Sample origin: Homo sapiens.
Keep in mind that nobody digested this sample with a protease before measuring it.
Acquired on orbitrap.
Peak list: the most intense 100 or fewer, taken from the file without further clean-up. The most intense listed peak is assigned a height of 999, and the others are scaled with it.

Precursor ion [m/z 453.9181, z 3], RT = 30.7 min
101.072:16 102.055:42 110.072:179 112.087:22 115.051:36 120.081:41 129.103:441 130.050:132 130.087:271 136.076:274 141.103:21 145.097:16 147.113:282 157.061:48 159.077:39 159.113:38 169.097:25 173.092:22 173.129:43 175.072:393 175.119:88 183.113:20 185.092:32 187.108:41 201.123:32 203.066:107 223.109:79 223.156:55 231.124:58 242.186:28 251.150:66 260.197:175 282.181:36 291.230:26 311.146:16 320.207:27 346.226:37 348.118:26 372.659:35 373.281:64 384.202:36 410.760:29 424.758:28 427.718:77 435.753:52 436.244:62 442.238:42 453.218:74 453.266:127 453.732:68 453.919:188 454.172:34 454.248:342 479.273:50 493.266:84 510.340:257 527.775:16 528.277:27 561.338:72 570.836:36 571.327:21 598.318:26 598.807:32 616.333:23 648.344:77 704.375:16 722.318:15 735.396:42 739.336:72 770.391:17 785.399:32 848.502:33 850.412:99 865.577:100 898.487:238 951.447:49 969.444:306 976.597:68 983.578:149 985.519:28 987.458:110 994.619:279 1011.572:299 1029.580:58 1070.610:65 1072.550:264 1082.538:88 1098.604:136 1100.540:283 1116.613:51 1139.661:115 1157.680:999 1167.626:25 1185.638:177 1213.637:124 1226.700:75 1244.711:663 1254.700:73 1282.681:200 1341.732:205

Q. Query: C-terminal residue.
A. Lysine, symbol K.

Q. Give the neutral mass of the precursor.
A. In daltons, 1358.732, from (m/z − 1.00728) × 3.

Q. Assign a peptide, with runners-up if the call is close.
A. DSYERAKHILK [confident]

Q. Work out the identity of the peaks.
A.
1157.68 → y9
1244.71 → y10
129.10 → y1-H2O
175.07 → a2
969.44 → b8-H2O
1100.54 → b9
147.11 → y1
994.62 → y8
136.08 → imm(Y)
130.09 → y1-NH3
1072.55 → a9
510.34 → y4
453.92 → precursor(3+)
110.07 → imm(H)
1185.64 → a10
260.20 → y2
1213.64 → b10
1139.66 → y9-H2O
987.46 → b8
203.07 → b2
865.58 → y7
850.41 → b7
1082.54 → b9-H2O
1226.70 → y10-H2O
976.60 → y8-H2O
251.15 → internal HI
373.28 → y3
223.16 → internal HI-CO
102.06 → imm(E)
570.84 → y9-NH3(2+)
598.81 → b10-NH3(2+)
242.19 → y2-H2O
348.12 → b3-H2O
598.32 → b10-H2O(2+)
112.09 → imm(R-NH3)
722.32 → b6

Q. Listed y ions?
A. y1, y2, y3, y4, y7, y8, y9 and y10.

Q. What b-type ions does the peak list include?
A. b2, b6, b7, b8, b9 and b10.